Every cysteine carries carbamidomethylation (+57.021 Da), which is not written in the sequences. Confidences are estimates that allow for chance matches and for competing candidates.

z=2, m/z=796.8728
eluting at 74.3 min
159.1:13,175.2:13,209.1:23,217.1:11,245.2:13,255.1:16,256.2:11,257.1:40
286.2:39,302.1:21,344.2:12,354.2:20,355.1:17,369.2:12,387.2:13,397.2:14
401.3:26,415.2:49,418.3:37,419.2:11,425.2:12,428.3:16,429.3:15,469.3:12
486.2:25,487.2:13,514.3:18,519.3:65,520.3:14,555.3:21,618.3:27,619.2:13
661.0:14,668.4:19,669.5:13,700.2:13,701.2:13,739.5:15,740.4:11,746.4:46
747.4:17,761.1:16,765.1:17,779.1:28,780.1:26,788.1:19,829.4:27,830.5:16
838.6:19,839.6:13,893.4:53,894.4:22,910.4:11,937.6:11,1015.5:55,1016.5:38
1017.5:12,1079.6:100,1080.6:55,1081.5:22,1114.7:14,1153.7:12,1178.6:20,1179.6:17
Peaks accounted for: 175.2 is y1+, 418.3 is y4+, 519.3 is y5+, 618.3 is y6+, 746.4 is y7+, 893.4 is y8+, 1079.6 is y9+, 1178.6 is y10+, 286.2 is b3+, 415.2 is b4+, 514.3 is b5+, 344.2 is y3-NH3+, 401.3 is y4-NH3+, 397.2 is b4-H2O+, 829.4 is b7-H2O+, 387.2 is a4+, 486.2 is a5+, 788.1 is precursor-H2O++, 159.1 is W immonium, 419.2 is y4+ iso1, 520.3 is y5+ iso1, 619.2 is y6+ iso1, 747.4 is y7+ iso1, 830.5 is b7-H2O+ iso1, 894.4 is y8+ iso1, 1080.6 is y9+ iso1, 1179.6 is y10+ iso1
First choice: LGDEVWM[Oxidation]QVTGGER
Est. probability: 0.99
Alternatives: none
Modifications: oxidation on M7 | Elemental formula: C67H105N19O24S | Calculated monoisotopic mass: 1591.7301 Da | Error: +0.6 ppm | Observed mass: 1591.731 Da | Order not fixed by the main ion series: L1-D3, G11-E13

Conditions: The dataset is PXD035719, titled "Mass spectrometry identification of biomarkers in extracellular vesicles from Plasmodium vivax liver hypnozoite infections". Sample conditions: material: plasma extracellular vesicles. The digest was prepared with trypsin. Instrument: Orbitrap Fusion Lumos; fragmentation: HCD. Fragment masses are of low resolution, good to about 0.5 m/z.